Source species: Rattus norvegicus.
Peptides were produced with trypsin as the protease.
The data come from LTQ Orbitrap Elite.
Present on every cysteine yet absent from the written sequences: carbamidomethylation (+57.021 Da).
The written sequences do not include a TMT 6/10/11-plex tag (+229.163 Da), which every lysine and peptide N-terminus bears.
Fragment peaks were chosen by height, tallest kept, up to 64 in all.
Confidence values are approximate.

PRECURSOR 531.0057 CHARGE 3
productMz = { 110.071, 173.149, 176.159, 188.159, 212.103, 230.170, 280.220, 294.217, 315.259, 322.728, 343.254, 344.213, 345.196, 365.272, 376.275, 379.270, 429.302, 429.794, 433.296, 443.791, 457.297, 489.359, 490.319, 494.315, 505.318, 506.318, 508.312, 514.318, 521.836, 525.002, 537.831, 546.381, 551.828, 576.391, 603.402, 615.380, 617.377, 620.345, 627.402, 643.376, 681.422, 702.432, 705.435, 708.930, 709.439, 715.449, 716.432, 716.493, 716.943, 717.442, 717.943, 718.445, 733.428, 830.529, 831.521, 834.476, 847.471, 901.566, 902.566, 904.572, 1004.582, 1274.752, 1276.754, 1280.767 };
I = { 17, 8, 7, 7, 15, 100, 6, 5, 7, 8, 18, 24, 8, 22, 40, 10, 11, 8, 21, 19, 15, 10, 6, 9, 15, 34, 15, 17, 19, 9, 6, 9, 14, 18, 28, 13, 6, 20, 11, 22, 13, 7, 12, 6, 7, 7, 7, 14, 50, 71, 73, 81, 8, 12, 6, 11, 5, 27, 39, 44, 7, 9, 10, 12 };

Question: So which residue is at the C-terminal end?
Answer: Lysine, i.e. K.

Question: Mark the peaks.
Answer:
- 376.275: y1+
- 489.359: y2+
- 576.391: y3+
- 705.435: y4+
- 834.476: y5+
- 1004.582: y7+
- 294.217: b1++
- 322.728: b2++
- 379.270: b3++
- 443.791: b4++
- 508.312: b5++
- 551.828: b6++
- 344.213: y4-H2O++
- 525.002: precursor-H2O+++
- 230.170: tag ion

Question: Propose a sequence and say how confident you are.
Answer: KGIEESLK 0.99

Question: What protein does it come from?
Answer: Hydroxyacyl-coenzyme A dehydrogenase, mitochondrial (Hadh, Q9WVK7), residues 68 to 75.

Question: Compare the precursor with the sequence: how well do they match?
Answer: The calculated m/z is 531.0060, so the error is -0.5 ppm.

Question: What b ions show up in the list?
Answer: b1, b2, b3, b4, b5 and b6.